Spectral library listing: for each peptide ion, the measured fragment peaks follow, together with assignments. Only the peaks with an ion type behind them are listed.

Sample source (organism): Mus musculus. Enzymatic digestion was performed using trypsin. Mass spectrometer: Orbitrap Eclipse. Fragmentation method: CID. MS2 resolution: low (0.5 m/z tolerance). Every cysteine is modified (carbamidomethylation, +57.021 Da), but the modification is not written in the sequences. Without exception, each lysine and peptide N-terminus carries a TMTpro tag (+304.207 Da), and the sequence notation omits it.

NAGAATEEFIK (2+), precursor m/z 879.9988
- 451.5 (100) "y1",
- 1308.6 (96) "b10",
- 1048.4 (74) "b8",
- 1195.6 (66) "b9",
- 711.5 (66) "y3",
- 1269.7 (51) "y9",
- 1141.6 (50) "y7",
- 618.5 (49) "b4",
- 840.6 (48) "y4",
- 1340.7 (45) "y10",
- 1070.6 (45) "y6",
- 919.6 (39) "b7",
- 871.1 (36) "parent-H2O++",
- 419.2 (34) "b1",
- 790.5 (32) "b6",
- 564.3 (32) "y2",
- 969.4 (32) "y5",
- 1309.6 (26) "b10 iso1",
- 689.4 (21) "b5",
- 490.4 (21) "b2",
- 547.2 (20) "b3",
- 1196.5 (18) "b9 iso1",
- 1212.6 (14) "y8",
- 1270.6 (13) "y9 iso1",
- 1071.6 (11) "y6 iso1",
- 901.4 (9) "b7-H2O",
- 1178.6 (9) "b9-NH3",
- 712.4 (9) "y3 iso1",
- 1341.7 (8) "y10 iso1",
- 920.5 (7) "b7 iso1",
- 1142.5 (7) "y7 iso1",
- 841.5 (7) "y4 iso1",
- 970.5 (6) "y5 iso1",
- 1290.7 (6) "b10-H2O"
How sure: confident

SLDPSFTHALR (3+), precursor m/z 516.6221
- 464.9 (100) "y8++",
- 620.4 (66) "b3",
- 456.0 (13) "y8-H2O++",
- 496.3 (11) "y4",
- 505.4 (5) "b2",
- 744.5 (5) "y6",
- 597.4 (5) "y5",
- 786.4 (4) "b5-H2O",
- 804.4 (4) "b5",
- 372.7 (4) "y6++",
- 403.1 (3) "b5++",
- 928.5 (2) "y8",
- 598.3 (2) "y5 iso1"
How sure: confident

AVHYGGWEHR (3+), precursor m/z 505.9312
- 475.3 (100) "b2",
- 306.8 (99) "b3++",
- 741.4 (94) "y6",
- 602.8 (74) "b8++",
- 904.4 (60) "y7",
- 452.9 (42) "y7++",
- 612.4 (41) "b3",
- 388.2 (40) "b4++",
- 671.4 (35) "b9++",
- 312.2 (32) "y2",
- 416.7 (25) "b5++",
- 445.4 (25) "b6++",
- 684.3 (23) "y5",
- 376.2 (18) "b1",
- 521.3 (15) "y8++",
- 742.4 (15) "y6 iso1",
- 905.5 (12) "y7 iso1",
- 627.3 (12) "y4",
- 175.1 (10) "y1",
- 613.2 (9) "b3 iso1",
- 685.3 (7) "y5 iso1"
How sure: confident

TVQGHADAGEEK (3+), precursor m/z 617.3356
- 507.3 (100) "b7++",
- 766.4 (62) "y4",
- 580.4 (62) "y2",
- 414.3 (55) "b5++",
- 700.4 (48) "b11++",
- 952.4 (47) "y6",
- 542.6 (42) "b8++",
- 837.4 (40) "y5",
- 451.3 (39) "y1",
- 571.3 (37) "b9++",
- 449.9 (34) "b6++",
- 690.4 (25) "b4",
- 635.9 (23) "b10++",
- 827.6 (18) "b5",
- 605.5 (15) "a3",
- 1023.5 (14) "y7",
- 709.5 (14) "y3",
- 633.4 (14) "b3",
- 600.4 (10) "y9-H2O++",
- 611.4 (9) "parent-H2O+++",
- 581.3 (8) "y2 iso1",
- 953.4 (5) "y6 iso1"
How sure: confident

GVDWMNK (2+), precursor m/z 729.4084
- 882.6 (100) "y4",
- 576.5 (82) "b3",
- 720.7 (29) "parent-H2O++",
- 997.5 (23) "y5",
- 1007.5 (20) "b6",
- 893.4 (18) "b5",
- 696.5 (17) "y3",
- 565.4 (14) "y2",
- 451.3 (13) "y1",
- 762.5 (11) "b4",
- 461.4 (8) "b2",
- 1096.6 (6) "y6",
- 697.5 (5) "y3 iso1",
- 362.4 (4) "b1"
How sure: confident